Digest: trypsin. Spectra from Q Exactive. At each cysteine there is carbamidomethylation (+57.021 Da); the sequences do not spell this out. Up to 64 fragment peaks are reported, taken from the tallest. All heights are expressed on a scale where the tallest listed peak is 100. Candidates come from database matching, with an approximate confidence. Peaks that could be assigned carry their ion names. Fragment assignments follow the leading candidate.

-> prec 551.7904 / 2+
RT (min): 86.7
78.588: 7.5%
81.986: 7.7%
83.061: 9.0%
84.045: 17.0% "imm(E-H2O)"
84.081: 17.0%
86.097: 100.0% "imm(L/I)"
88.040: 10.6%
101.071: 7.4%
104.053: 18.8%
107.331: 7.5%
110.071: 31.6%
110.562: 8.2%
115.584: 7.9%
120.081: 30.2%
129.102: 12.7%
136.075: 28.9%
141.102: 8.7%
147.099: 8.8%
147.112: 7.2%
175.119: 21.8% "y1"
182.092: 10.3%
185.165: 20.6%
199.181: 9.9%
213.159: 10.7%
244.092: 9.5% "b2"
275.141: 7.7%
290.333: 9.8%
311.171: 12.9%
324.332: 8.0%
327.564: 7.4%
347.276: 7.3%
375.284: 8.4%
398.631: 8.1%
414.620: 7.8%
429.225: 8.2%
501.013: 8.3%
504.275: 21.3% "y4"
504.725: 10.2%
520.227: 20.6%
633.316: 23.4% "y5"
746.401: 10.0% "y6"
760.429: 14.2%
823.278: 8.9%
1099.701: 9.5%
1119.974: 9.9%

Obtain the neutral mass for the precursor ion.
First m/z − 1.00728, then × 2: 1101.566 Da.

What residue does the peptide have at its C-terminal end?
Arginine, symbol R.

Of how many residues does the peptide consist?
The peptide is 9 residues long.

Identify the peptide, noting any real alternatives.
ENLLEEVTR
How sure: very high, 98%
Other contenders: none

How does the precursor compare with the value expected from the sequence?
The m/z calculates to 551.7906, so the error is -0.3 ppm.

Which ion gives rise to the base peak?
m/z 86.097 is assigned as imm(L/I), that is, the immonium ion of leucine or isoleucine.

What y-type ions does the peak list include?
y1, y4, y5 and y6.

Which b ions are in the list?
b2.